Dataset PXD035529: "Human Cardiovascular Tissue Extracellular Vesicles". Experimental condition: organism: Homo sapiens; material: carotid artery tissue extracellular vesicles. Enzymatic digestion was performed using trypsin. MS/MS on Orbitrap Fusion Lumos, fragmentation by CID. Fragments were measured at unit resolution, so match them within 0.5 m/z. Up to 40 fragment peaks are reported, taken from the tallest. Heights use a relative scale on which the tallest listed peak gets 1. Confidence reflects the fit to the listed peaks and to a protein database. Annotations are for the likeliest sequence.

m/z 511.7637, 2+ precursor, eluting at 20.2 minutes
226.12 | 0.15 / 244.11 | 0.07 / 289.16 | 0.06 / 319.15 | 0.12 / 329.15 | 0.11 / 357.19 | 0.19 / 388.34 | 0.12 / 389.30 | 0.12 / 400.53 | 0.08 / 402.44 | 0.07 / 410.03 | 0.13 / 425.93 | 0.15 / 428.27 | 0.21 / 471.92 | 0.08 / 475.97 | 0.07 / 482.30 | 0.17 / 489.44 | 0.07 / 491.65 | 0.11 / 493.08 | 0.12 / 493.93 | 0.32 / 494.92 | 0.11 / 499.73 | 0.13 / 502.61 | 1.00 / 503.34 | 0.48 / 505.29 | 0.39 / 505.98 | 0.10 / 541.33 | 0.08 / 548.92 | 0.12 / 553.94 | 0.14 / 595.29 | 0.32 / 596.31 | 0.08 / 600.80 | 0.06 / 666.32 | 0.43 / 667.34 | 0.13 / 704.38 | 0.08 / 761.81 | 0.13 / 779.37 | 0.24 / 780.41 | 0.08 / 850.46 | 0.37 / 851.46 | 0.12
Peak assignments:
b3-H2O 226.12
y5-H2O++ 289.16
y3 319.15
a4 329.15
b4 357.19
y8++ 425.93
b5 428.27
y4 482.30
parent-H2O++ 502.61
b6 541.33
y5 595.29
y5 M+1 596.31
y6 666.32
y6 M+1 667.34
b7 704.38
y7 779.37
y7 M+1 780.41
y8 850.46
y8 M+1 851.46
Sequences that fit:
#1 ATALAIM[Dioxidation]GDK (fairly high, 90%)
Modified residues: dioxidation on M7 | Chemical formula: C42H75N11O16S | Calculated mass: 1021.5114 Da | Precursor mass error: +1.4 ppm | Bond coverage: 6 of 9 | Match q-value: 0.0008 | Protein: Prolow-density lipoprotein receptor-related protein 1 (LRP1, Q07954) | Protein's organism: Homo sapiens | Neutral mass: 1021.513 Da | Stretches of unproven order: A1-T2, G8-K10